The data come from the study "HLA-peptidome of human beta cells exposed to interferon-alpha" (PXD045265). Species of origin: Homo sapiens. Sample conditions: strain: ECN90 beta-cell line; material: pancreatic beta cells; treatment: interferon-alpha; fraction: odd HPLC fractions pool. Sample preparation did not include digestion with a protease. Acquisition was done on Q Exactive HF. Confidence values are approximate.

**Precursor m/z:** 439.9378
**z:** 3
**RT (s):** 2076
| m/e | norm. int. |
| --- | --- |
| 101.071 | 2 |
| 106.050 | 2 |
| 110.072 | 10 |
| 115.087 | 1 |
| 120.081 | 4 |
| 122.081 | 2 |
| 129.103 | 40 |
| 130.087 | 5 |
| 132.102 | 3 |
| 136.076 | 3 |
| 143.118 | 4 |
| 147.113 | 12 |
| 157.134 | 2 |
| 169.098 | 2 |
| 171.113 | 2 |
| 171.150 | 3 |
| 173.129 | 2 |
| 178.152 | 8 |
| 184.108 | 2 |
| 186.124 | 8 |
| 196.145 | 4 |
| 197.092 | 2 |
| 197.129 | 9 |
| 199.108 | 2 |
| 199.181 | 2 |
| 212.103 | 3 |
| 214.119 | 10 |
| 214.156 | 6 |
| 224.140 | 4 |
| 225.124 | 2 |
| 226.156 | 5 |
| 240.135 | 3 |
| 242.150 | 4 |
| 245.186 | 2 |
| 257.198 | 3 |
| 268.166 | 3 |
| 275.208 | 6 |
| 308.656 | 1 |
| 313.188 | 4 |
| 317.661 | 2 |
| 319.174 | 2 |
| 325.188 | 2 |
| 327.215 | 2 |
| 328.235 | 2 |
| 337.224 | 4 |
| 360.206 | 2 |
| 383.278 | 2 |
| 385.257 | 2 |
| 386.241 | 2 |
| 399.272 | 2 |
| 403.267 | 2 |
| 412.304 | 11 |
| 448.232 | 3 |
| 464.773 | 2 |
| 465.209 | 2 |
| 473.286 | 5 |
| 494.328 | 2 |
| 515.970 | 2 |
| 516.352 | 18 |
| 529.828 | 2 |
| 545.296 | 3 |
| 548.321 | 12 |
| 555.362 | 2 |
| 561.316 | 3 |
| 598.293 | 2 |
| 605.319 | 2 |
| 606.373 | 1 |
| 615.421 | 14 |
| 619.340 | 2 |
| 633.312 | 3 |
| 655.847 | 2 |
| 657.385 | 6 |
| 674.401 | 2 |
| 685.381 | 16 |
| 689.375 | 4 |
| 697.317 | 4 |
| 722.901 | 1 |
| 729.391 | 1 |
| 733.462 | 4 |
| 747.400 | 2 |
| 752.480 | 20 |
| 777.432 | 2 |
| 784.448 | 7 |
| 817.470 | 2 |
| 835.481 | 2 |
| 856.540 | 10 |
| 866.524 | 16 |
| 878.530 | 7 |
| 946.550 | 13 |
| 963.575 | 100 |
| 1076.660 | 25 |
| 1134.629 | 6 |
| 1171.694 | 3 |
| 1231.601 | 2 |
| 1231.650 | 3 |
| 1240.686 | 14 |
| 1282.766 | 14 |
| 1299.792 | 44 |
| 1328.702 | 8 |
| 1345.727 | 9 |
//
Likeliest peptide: QLLPNHVLQKK, 0.99
Modified residues: none; Chemical formula: C60H104N18O15; Calculated monoisotopic mass: 1316.7929 Da; Precursor error: -1.0 ppm; Explained intensity: 56%; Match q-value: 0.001; Source protein: Poly(A) polymerase alpha (PAPOLA, P51003); Position in protein: 495-505; Protein's organism: Homo sapiens
Peak identities:
101.07 a1
110.07 immonium H
129.10 y1-18
130.09 y1-17
147.11 y1
184.11 int. PN-28
212.10 int. PN
214.16 a2
224.14 b2-18
225.12 b2-17
242.15 b2
257.20 y2-18
275.21 y2
325.19 int. LPN
337.22 b3-18
385.26 y3-18
386.24 y3-17
403.27 y3
448.23 int. PNHV
516.35 y4
548.32 b5-18
561.32 int. PNHVL
615.42 y5
685.38 b6-18
689.38 int. PNHVLQ
752.48 y6
784.45 b7-18
866.52 y7
946.55 y8-17
963.58 y8
1076.66 y9
1171.69 b10